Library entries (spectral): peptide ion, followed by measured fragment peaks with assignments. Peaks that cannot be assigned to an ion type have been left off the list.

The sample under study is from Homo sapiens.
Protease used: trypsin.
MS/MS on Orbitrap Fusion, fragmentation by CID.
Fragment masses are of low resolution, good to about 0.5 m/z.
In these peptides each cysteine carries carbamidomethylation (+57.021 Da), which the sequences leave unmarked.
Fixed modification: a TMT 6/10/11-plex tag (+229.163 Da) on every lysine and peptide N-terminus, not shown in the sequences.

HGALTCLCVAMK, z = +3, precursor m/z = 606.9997
376.3 44 y(1)
435.3 6 b(6)++
507.4 40 y(2)
571.9 50 b(8)++
578.3 46 y(3)
579.3 13 y(3) M+1
601.0 8 precursor-H2O+++
621.4 29 b(9)++
657.0 100 b(10)++
677.4 19 y(4)
678.4 5 y(4) M+1
709.4 6 b(5)
722.5 27 b(11)++
837.4 7 y(5)
869.5 5 b(6)
Match probability: 0.99

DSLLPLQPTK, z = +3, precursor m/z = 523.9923
287.8 58 y(3)++
351.7 12 y(4)++
376.2 21 y(1)
378.3 19 b(5)++
434.9 27 b(6)++
456.9 29 y(6)++
499.0 69 b(7)++
504.4 14 y(7)-H2O++
547.3 3 b(8)++
556.3 15 y(3)-H2O
574.4 100 y(3)
575.3 23 y(3) M+1
658.4 90 b(4)
659.4 26 b(4) M+1
702.4 5 y(4)
868.5 11 b(6)
869.6 4 b(6) M+1
996.6 22 b(7)
997.6 10 b(7) M+1
Match probability: 0.99